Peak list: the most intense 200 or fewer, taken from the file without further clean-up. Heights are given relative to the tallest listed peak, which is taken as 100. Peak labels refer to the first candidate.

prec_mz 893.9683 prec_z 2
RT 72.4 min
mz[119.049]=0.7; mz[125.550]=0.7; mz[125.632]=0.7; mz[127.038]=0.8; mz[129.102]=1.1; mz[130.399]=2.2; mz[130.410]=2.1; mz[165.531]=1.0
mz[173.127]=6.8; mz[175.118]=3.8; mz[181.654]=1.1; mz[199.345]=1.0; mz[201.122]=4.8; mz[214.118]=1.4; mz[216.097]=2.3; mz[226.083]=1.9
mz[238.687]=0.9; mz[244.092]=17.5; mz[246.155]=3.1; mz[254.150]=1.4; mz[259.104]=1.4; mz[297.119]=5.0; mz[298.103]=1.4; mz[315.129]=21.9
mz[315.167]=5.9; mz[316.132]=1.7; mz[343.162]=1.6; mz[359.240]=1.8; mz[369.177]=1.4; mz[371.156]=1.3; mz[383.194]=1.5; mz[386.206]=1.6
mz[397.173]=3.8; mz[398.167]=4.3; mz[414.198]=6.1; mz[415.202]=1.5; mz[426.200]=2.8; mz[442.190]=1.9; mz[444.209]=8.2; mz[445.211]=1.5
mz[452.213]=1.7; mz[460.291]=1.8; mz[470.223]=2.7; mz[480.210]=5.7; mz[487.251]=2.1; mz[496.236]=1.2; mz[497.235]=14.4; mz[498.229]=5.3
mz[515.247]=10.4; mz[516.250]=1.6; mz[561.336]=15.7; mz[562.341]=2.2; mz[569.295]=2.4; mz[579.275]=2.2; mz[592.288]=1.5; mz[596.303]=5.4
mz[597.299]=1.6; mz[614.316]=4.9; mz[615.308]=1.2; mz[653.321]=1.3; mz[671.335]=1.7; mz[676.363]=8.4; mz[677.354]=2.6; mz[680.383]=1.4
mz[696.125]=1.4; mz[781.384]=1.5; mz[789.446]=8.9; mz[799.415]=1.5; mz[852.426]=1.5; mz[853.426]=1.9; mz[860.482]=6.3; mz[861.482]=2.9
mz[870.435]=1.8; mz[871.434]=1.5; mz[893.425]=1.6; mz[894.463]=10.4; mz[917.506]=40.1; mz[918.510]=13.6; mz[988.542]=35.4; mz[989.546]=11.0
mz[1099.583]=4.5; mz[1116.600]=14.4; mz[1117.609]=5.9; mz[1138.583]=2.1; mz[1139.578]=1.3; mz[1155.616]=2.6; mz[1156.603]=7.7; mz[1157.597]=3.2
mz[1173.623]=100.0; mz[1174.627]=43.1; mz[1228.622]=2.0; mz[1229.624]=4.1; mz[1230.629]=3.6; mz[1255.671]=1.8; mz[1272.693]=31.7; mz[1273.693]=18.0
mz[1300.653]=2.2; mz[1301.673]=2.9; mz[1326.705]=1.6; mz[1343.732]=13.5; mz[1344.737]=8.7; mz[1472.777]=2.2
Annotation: 175.118 (y1 +R) | 246.155 (y2 +A) | 359.240 (y3 +L) | 460.291 (y4 +T) | 561.336 (y5 +T) | 676.363 (y6 +D) | 789.446 (y7 +L) | 860.482 (y8 +A) | 917.506 (y9 +G) | 988.542 (y10 +A) | 1116.600 (y11 +Q) | 1173.623 (y12 +G) | 1272.693 (y13 +V) | 1343.732 (y14 +A) | 1472.777 (y15 +E) | 201.122 (b2 +TV) | 315.167 (b3 +N) | 444.209 (b4 +E) | 515.247 (b5 +A) | 614.316 (b6 +V) | 671.335 (b7 +G) | 870.435 (b9 +QA) | 1099.583 (y11-17) | 1155.616 (y12-18) | 1156.603 (y12-17) | 1255.671 (y13-17) | 1326.705 (y14-17) | 426.200 (b4-18) | 497.235 (b5-18) | 596.303 (b6-18) | 653.321 (b7-18) | 781.384 (b8-18) | 852.426 (b9-18) | 173.127 (a2) | 487.251 (a5) | 214.118 (int. VN) | 216.097 (int. NE-28) | 226.083 (int. NE-18) | 244.092 (int. NE) | 297.119 (int. NEA-18) | 315.129 (int. NEA) | 343.162 (int. VNE) | 414.198 (int. VNEA) | 316.132 (int. NEA isotope) | 415.202 (int. VNEA isotope) | 445.211 (b4 isotope) | 516.250 (b5 isotope) | 562.341 (y5 isotope) | 861.482 (y8 isotope) | 871.434 (b9 isotope) | 918.510 (y9 isotope) | 989.546 (y10 isotope) | 1117.609 (y11 isotope) | 1157.597 (y12-17 isotope) | 1174.627 (y12 isotope) | 1273.693 (y13 isotope) | 1344.737 (y14 isotope)
Plausible peptides:
* TVNEAVGQAGALDTTLAR: 99%
PTMs: none
Formula: C74H127N23O28
Monoisotopic mass: 1785.9221 Da
Error: -0.0 ppm
Share of listed intensity explained: 85%
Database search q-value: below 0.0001
Protein's organism: Mycobacterium tuberculosis
Observed mass: 1785.922 Da
Stretches of unproven order: T1-V2

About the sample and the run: The sample was obtained from Mycobacterium tuberculosis H37Rv. Proteins were subjected to digestion with trypsin. The spectra were recorded on Orbitrap Eclipse.